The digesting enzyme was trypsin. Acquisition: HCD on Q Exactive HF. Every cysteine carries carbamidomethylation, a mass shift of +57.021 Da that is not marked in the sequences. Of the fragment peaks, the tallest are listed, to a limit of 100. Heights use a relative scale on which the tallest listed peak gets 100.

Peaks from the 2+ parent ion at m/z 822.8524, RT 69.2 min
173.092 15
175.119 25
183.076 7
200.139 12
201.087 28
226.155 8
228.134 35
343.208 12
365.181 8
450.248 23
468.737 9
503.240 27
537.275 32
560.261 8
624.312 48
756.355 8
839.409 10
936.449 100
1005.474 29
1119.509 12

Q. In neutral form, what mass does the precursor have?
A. Taking the proton mass 1.00728 off the m/z and then multiplying by 2 gives 1643.690 Da.

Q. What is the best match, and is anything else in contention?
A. EALNNS(+79.97)PSQSSFQR
How sure: very high, 99%

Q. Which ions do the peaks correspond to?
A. y(8) at 936.449 | y(5) at 624.312 | internal LN at 228.134 | y(4) at 537.275 | y(9)-H3PO4 at 1005.474 | b(2) at 201.087 | y(9)-H3PO4++ at 503.240 | y(1) at 175.119 | y(3) at 450.248 | a(2) at 173.092 | internal LN-CO at 200.139 | y(10)-H3PO4 at 1119.509 | y(7) at 839.409 | y(8)++ at 468.737 | y(10)-H3PO4++ at 560.261 | b(2)-H2O at 183.076

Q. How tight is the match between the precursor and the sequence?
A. The theoretical value, m/z 822.8543, yields a relative error of -2.3 ppm.

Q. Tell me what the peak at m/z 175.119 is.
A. The peak at m/z 175.119 is the ion y(1), which here means the last residue (R), charge 1+.